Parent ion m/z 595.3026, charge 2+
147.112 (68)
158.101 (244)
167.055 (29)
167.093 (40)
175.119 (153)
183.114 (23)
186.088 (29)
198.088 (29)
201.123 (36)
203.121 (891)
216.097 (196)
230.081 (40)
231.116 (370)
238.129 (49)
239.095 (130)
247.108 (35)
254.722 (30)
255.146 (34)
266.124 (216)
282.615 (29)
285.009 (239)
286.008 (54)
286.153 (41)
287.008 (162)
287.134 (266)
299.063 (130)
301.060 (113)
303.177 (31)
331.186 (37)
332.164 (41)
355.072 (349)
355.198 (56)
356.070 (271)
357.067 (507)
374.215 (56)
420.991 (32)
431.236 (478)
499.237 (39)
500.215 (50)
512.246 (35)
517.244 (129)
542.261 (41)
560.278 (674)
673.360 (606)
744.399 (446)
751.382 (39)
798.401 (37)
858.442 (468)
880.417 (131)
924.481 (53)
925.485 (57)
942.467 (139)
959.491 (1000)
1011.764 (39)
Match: MVTNAIEGAQR 0.99
Modified residues: none; Formula: C48H84N16O17S; Mass error: -1.2 ppm; Backbone bonds with an ion: 9 of 10; Source protein: Protein translocase subunit SecA (secA, Q6MR29); Residues: 609-619; Species: Bdellovibrio bacteriovorus; Measured neutral mass: 1188.591 Da
Peak labels:
| m/z | ion |
|---|---|
| 175.119 | y1 |
| 183.114 | VT-H2O internal |
| 186.088 | NA internal |
| 198.088 | TN-H2O internal |
| 201.123 | VT internal |
| 203.121 | a2 |
| 216.097 | TN internal |
| 231.116 | b2 |
| 286.153 | y2-NH3 |
| 287.134 | TNA internal |
| 303.177 | y2 |
| 332.164 | b3 |
| 374.215 | y3 |
| 431.236 | y4 |
| 499.237 | b5-H2O |
| 500.215 | b5-NH3 |
| 517.244 | b5 |
| 560.278 | y5 |
| 673.360 | y6 |
| 744.399 | y7 |
| 858.442 | y8 |
| 942.467 | y9-NH3 |
| 959.491 | y9 |

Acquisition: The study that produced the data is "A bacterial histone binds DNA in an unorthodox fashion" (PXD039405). Recorded for this sample: organism: Bdellovibrio bacteriovorus; material: cells; extract: whole cell extract; method: Q Exactive, HCD, 120 min gradient. Protease for the digest: trypsin. Peptides were fragmented with HCD.